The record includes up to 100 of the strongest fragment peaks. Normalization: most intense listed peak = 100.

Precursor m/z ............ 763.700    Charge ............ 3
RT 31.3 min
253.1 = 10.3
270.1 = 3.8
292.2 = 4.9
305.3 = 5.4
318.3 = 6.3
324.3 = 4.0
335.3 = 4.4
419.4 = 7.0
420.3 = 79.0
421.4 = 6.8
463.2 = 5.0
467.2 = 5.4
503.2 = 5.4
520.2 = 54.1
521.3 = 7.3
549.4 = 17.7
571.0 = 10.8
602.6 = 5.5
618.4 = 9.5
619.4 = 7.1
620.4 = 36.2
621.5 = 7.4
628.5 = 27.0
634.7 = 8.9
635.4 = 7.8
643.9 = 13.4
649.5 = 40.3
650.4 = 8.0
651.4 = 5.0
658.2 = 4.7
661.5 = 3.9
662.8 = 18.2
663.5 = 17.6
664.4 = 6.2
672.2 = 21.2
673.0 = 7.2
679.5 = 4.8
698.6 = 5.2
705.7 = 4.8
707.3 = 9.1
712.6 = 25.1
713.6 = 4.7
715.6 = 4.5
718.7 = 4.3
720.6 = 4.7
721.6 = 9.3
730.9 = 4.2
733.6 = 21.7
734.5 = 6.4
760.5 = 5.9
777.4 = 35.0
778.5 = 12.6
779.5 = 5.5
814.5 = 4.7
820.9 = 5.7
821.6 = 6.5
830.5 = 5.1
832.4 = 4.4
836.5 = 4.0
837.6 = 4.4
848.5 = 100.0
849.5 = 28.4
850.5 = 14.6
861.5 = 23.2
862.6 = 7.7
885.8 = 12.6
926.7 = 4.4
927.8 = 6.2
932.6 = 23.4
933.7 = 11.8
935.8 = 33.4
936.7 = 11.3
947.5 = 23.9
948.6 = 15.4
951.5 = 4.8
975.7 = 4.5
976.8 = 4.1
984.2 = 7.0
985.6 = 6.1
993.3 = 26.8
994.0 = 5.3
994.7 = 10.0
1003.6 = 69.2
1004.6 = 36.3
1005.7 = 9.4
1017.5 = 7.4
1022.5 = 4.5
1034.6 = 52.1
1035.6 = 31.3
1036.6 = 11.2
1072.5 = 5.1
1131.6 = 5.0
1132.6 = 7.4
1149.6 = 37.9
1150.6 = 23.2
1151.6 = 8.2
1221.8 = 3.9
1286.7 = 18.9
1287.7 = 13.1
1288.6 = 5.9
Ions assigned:
335.3 y2
420.3 b1
421.4 b1 isotope
463.2 y3
520.2 y4
549.4 b2
571.0 b8++
620.4 b3
621.5 b3 isotope
628.5 b9++
643.9 y11++
649.5 y5
650.4 y5 isotope
672.2 b10++
679.5 y12++
712.6 b11-H2O++
721.6 b11++
733.6 b4
734.5 b4 isotope
777.4 y6
778.5 y6 isotope
830.5 y7-H2O
848.5 y7
849.5 y7 isotope
861.5 b5
862.6 b5 isotope
885.8 b14++
932.6 b6
933.7 b6 isotope
935.8 y17++
947.5 y8
948.6 y8 isotope
975.7 a7
985.6 b7-H2O
1003.6 b7
1004.6 b7 isotope
1034.6 y9
1035.6 y9 isotope
1131.6 y10-H2O
1149.6 y10
1150.6 y10 isotope
1286.7 y11
1287.7 y11 isotope
Candidates, best first: {"(+304.21)-N(+0.98)EAIQAAHDSVAQEGQC(+57.02)R": 0.98}
Intensity explained: 72%; Source protein: Ubiquitin carboxyl-terminal hydrolase isozyme L1 (Uchl1, Q00981)

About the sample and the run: Sampled organism(s): Rattus rattus. The sample: material: INS-1E insulinoma cells; strain: INS-1E. The digest was prepared with trypsin. Instrument: LTQ Orbitrap Velos; fragmentation: CID. Fragment m/z values are accurate only to about 0.5.